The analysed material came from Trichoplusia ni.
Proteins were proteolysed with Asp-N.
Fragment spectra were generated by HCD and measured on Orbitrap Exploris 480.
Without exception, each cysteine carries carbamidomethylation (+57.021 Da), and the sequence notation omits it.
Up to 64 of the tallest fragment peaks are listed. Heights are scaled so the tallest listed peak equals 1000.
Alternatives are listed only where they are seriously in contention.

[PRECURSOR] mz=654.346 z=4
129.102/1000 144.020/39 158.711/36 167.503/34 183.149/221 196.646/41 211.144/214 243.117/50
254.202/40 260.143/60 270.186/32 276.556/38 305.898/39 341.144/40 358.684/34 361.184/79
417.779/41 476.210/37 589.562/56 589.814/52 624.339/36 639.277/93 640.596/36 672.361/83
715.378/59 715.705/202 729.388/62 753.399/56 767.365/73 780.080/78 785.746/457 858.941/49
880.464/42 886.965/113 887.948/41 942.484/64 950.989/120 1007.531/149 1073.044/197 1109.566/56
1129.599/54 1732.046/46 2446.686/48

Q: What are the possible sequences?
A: MKPLMLQGHERAITQIKYN[Deamidated]REG 98%

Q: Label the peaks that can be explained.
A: 183.149 PL-CO internal, 211.144 PL internal, 243.117 b2-NH3, 260.143 b2, 361.184 y3, 476.210 y4, 589.562 y20 4+, 589.814 y20 4+ isotope, 639.277 y5, 715.705 y18 3+, 753.399 b13 2+, 767.365 y6, 785.746 y20 3+, 858.941 b15-H2O 2+, 880.464 y7, 886.965 y15 2+, 942.484 y16-NH3 2+, 950.989 y16 2+, 1007.531 y17 2+, 1073.044 y18 2+, 1109.566 y9, 1129.599 y19 2+